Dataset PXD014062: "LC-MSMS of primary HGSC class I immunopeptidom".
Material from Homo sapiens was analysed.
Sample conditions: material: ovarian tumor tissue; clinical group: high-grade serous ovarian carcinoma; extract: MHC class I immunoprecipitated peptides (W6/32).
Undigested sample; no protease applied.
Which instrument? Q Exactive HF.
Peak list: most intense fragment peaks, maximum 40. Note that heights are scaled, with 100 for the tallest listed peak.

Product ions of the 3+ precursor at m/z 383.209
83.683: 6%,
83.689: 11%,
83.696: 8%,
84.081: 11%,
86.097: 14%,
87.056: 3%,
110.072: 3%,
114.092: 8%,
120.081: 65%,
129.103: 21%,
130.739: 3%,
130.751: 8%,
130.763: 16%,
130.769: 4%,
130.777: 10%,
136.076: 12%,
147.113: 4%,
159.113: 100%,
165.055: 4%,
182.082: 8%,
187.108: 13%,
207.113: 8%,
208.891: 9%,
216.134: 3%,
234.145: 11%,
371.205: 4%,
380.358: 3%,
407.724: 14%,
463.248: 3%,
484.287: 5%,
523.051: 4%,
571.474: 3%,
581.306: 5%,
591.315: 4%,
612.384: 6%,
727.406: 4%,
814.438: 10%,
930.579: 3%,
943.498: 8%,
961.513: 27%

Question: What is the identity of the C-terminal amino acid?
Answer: K, that is, lysine.

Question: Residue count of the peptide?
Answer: Its length is 10 residues.

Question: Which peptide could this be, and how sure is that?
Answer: SVFSDKLHSK
Conf.: 99%

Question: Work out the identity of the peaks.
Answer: 84.081 [imm K-NH3]; 86.097 [imm L/I]; 110.072 [imm H]; 120.081 [imm F]; 129.103 [y1-H2O+]; 147.113 [y1+]; 159.113 [a2+]; 187.108 [b2+]; 216.134 [y2-H2O+]; 234.145 [y2+]; 371.205 [y3+]; 407.724 [y7++]; 484.287 [y4+]; 612.384 [y5+]; 727.406 [y6+]; 814.438 [y7+]; 943.498 [y8-H2O+]; 961.513 [y8+]

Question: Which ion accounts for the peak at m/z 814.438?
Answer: m/z 814.438 is assigned as y7+, that is, the last 7 residues (SDKLHSK), charge 1+.

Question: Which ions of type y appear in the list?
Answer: y1, y2, y3, y4, y5, y6, y7 and y8.

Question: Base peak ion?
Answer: m/z 159.113, ion a2+, the first 2 residues (SV), charge 1+, minus CO.